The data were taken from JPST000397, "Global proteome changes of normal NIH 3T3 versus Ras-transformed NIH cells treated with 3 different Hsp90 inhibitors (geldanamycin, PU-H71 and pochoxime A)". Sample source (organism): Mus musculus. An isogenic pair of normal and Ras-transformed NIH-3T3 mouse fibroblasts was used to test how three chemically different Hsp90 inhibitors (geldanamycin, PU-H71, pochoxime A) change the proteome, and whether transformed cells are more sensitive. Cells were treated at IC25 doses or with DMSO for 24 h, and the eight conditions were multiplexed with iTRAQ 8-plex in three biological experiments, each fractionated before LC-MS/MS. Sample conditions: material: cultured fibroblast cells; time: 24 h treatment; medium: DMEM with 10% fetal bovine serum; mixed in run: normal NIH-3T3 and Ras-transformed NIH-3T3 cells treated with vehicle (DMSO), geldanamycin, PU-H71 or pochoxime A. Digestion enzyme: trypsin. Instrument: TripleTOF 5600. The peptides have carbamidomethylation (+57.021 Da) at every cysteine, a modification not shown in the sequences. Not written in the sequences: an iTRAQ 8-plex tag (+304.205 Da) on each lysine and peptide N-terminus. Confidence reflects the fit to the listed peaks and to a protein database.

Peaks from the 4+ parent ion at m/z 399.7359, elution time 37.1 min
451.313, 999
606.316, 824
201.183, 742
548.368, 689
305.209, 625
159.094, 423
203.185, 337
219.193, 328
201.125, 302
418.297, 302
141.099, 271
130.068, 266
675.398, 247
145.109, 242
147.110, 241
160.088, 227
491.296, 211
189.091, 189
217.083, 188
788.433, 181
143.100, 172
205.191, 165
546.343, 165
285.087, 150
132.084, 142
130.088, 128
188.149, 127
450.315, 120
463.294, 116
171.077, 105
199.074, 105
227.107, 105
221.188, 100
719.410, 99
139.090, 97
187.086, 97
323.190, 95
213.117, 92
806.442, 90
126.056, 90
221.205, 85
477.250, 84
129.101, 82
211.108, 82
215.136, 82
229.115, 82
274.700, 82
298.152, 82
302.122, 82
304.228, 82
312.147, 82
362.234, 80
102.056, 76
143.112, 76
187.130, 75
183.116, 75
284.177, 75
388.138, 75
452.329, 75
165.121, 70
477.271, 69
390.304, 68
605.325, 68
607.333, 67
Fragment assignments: 102.056 = immonium E; 159.094 = immonium W; 451.313 = y1; 463.294 = a1; 491.296 = b1; 548.368 = y2; 606.316 = b2; 719.410 = b3; 788.433 = b4-H2O; 806.442 = b4
Top hit: WDLSELPK (confidence 99%)
Mods: only the fixed ones | Elemental formula: C60[13C]14H118N16[15N]2O20 | Explained intensity: 31% | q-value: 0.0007 | Organism: Mus musculus | Order not fixed by the main ion series: E5-L6